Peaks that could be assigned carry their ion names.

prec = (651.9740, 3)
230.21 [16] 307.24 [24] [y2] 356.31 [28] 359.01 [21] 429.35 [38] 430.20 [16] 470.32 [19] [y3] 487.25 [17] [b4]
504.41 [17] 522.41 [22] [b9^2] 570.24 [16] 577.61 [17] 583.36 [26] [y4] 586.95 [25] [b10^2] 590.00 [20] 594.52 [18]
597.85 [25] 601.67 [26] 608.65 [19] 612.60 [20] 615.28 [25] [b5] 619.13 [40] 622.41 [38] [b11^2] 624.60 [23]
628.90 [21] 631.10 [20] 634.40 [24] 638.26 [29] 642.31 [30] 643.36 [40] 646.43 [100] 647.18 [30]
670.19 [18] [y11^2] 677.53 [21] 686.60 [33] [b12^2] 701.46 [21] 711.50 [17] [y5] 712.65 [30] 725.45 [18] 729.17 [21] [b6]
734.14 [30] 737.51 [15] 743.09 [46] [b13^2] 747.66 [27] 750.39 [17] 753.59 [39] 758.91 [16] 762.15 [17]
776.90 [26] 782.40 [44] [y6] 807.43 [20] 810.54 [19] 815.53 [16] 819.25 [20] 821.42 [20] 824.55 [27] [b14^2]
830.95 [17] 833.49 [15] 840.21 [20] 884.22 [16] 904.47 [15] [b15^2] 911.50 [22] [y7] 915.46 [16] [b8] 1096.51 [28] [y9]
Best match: RSENKNEGQEAQLYC[+57.0215]K [0.99]
PTMs: carbamidomethylation on C15
Chemical formula: C79H128N26O30S
Calculated monoisotopic mass: 1952.9010 Da
Mass error: -0.4 ppm
Explained intensity: 31%
Backbone bonds with an ion: 12 of 15
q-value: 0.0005
Neutral mass: 1952.900 Da
Order not fixed by the main ion series: R1-N4

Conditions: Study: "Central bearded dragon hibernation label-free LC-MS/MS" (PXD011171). The sample is from Pogona vitticeps. Digestion was done with trypsin. The instrument in this experiment was Orbitrap Fusion Lumos. Low-resolution MS/MS; allow 0.5 m/z on fragment masses.